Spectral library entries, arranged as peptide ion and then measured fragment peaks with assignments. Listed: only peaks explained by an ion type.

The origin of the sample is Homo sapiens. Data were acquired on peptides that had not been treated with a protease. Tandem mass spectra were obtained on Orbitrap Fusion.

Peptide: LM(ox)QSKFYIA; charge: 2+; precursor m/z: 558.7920
(84.081;92) <imm K-NH3>;
(86.097;331) <imm L/I>;
(120.081;35) <imm F>;
(136.076;236) <imm Y>;
(197.129;20) <b2-CH4SO>;
(203.140;39) <y2>;
(261.128;55) <b2>;
(389.186;18) <b3>;
(751.382;55) <b6>;
(850.447;27) <b7-CH4SO>;
(856.457;85) <y7>;
(886.451;91) <a7>;
(914.444;294) <b7>;
(999.537;93) <a8>;
(1027.531;286) <b8>;
(1116.581;1000) <prec>
Certainty: firm

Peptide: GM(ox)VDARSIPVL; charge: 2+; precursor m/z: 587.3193
(86.096;92) <imm L/I>;
(132.101;43) <y1>;
(205.064;78) <b2>;
(328.223;412) <y3>;
(423.713;33) <b8++>;
(428.261;32) <internal ARSI>;
(463.233;25) <b9-H2O++>;
(555.320;51) <prec-CH4SO++>;
(578.311;36) <prec-H2O++>;
(582.300;34) <b6-CH4SO>;
(669.336;46) <b7-CH4SO>;
(705.341;26) <a7>;
(733.330;63) <b7>;
(755.479;66) <y7>;
(782.416;124) <b8-CH4SO>;
(818.420;164) <a8>;
(846.416;1000) <b8>;
(870.504;152) <y8>;
(943.468;194) <b9>;
(969.574;184) <y9>;
(1014.537;33) <a10>;
(1042.537;558) <b10>
Certainty: firm

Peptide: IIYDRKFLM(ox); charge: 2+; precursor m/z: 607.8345
(86.095;48) <imm L/I>;
(166.053;16) <y1>;
(199.180;35) <a2>;
(227.175;11) <b2>;
(924.493;63) <y7-CH4SO>;
(936.530;15) <b7>;
(970.478;10) <y7-H2O>;
(988.492;101) <y7>;
(1049.612;18) <b8>;
(1101.573;32) <y8>;
(1214.660;1000) <prec>
Certainty: firm

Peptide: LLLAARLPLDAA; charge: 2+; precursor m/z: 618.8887
(86.095;401) <imm L/I>;
(199.181;262) <a2>;
(227.175;189) <b2>;
(340.260;51) <b3>;
(412.269;69) <internal LAAR>;
(486.258;101) <y5>;
(638.435;69) <b6>;
(737.434;81) <y7-H2O>;
(751.522;155) <b7>;
(808.473;66) <y8-H2O>;
(826.479;128) <y8>;
(897.516;341) <y9>;
(961.652;73) <b9>;
(1010.600;491) <y10>;
(1076.691;110) <b10>;
(1147.723;161) <b11>;
(1236.770;1000) <prec>
Certainty: firm

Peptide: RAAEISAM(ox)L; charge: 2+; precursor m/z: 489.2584
(86.096;203) <imm L/I>;
(132.102;83) <y1>;
(215.139;75) <y2-CH4SO>;
(279.137;172) <y2>;
(350.174;29) <y3>;
(400.230;37) <a4>;
(411.199;52) <b4-NH3>;
(428.225;214) <b4>;
(437.207;55) <y4>;
(513.314;54) <a5>;
(541.309;214) <b5>;
(600.347;70) <a6>;
(610.330;325) <b6-H2O>;
(628.341;270) <b6>;
(671.383;352) <a7>;
(681.367;157) <b7-H2O>;
(699.378;898) <b7>;
(782.415;48) <b8-CH4SO>;
(818.421;16) <a8>;
(828.402;43) <b8-H2O>;
(846.413;1000) <b8>;
(977.508;541) <prec>
Certainty: firm

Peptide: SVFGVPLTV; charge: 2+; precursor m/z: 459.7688
(86.096;100) <imm L/I>;
(118.086;337) <y1>;
(120.081;276) <imm F>;
(159.113;917) <a2>;
(183.149;280) <internal PL-CO>;
(187.108;363) <b2>;
(201.123;76) <y2-H2O>;
(205.097;94) <internal FG>;
(211.144;262) <internal PL>;
(215.139;48) <internal LT>;
(219.134;516) <y2>;
(294.181;63) <internal PLT-H2O>;
(304.166;72) <internal VFG>;
(312.192;219) <internal PLT>;
(314.208;60) <y3-H2O>;
(316.165;41) <b3-H2O>;
(334.176;49) <b3>;
(363.202;47) <a4>;
(373.187;232) <b4-H2O>;
(391.198;221) <b4>;
(411.260;329) <y4-H2O>;
(429.271;1000) <y4>;
(450.762;32) <prec-H2O++>;
(462.271;177) <a5>;
(472.255;257) <b5-H2O>;
(490.266;388) <b5>;
(587.314;26) <b6>;
(672.408;34) <a7>;
(682.394;32) <b7-H2O>;
(700.402;219) <b7>;
(714.417;286) <y7-H2O>;
(732.428;250) <y7>;
(783.439;73) <b8-H2O>;
(801.451;397) <b8>
Certainty: firm